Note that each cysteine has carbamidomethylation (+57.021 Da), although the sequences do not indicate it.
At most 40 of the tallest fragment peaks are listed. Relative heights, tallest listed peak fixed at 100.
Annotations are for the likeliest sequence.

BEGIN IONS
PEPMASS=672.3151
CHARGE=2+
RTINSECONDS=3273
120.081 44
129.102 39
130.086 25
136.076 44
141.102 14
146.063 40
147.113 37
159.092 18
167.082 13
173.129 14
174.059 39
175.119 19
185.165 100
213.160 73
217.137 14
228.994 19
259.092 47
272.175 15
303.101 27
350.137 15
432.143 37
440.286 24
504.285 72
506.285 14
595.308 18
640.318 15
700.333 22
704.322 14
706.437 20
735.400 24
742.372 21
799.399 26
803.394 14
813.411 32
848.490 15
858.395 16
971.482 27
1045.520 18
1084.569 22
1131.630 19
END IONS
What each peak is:
129.102: y1-H2O
130.086: y1-NH3
136.076: imm(Y)
146.063: a1
147.113: y1
174.059: b1
303.101: b2
432.143: b3
640.318: precursor-CH4SO 2+
700.333: y5
735.400: y6-CH4SO
799.399: y6
848.490: y7-CH4SO
Peptide: (+42.01)-MEEIVKDYM(+15.99)K [0.99]
Calculated monoisotopic mass: 1342.6149 Da
Share of listed intensity explained: 35%
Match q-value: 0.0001
Order taken from the database: K6-M9

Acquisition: Sample conditions: organism: Metallosphaera javensis; material: whole cells; treatment: none (host monoculture). Cleaved with trypsin. Data were collected with HCD fragmentation on Orbitrap Exploris 480.